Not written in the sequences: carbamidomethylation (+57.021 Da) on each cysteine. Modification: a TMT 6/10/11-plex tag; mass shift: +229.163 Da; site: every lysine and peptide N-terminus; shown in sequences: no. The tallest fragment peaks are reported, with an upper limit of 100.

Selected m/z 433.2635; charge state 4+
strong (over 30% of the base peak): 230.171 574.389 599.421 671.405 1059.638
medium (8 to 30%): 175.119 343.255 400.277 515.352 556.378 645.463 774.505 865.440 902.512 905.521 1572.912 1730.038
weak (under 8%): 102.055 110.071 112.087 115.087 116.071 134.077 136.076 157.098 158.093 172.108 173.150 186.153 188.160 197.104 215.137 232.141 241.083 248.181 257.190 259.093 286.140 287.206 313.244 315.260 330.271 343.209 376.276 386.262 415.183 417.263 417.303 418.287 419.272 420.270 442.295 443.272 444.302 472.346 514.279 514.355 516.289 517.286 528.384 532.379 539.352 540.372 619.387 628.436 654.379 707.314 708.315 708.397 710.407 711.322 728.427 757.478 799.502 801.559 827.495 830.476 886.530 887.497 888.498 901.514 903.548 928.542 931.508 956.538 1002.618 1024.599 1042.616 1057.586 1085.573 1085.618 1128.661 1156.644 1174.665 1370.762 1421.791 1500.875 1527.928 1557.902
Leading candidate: LGRN[+0.9840]GVEEIKR - almost certain
Formula: C69[13C]8H134N20[15N]2O22
Theoretical neutral mass: 1729.0252 Da
Explained intensity: 55%
Bond coverage: 10 of 10
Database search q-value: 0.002
Source protein: Rho-associated protein kinase 1 (ROCK1, Q13464)
Organism: Homo sapiens
Observed mass: 1729.025 Da
Residues whose order the peaks leave open: none
Peak annotations:
102.055: immonium E
112.087: immonium R-NH3
157.098: internal GV
158.093: y1-NH3
175.119: y1
230.171: cleaved tag
241.083: internal EE-H2O
259.093: internal EE
286.140: internal GVE
315.260: a1
343.255: b1
400.277: b2
415.183: internal GVEE
443.272: y5-H2O 2+
515.352: y2-NH3
528.384: a3
532.379: y2
539.352: b3-NH3
556.378: b3
628.436: y3-NH3
645.463: y3
654.379: b4-NH3
671.405: b4
728.427: b5
757.478: y4-NH3
774.505: y4
799.502: a6
827.495: b6
903.548: y5
928.542: a7
956.538: b7
1002.618: y6
1042.616: y7-NH3
1057.586: a8
1059.638: y7
1085.573: b8
1156.644: y8-H2O
1174.665: y8
1370.762: y10-NH3
1730.038: precursor

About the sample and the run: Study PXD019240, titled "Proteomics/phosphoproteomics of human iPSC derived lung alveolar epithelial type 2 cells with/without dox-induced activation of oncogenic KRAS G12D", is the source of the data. Sample species: Homo sapiens. Conditions of this sample: strain: iPSC line with NKX2-1 GFP and SFTPC tdTomato reporters; material: iPSC-derived alveolar epithelial type 2 cells; genotype: doxycycline-inducible KRAS G12D in AAVS1; extract: whole proteome; tmt mix: doxycycline vs vehicle. Proteolytic enzyme: trypsin. Recorded on Q Exactive HF-X. Multiply charged fragments may be listed at their singly charged m/z, since the data were charge-deconvoluted.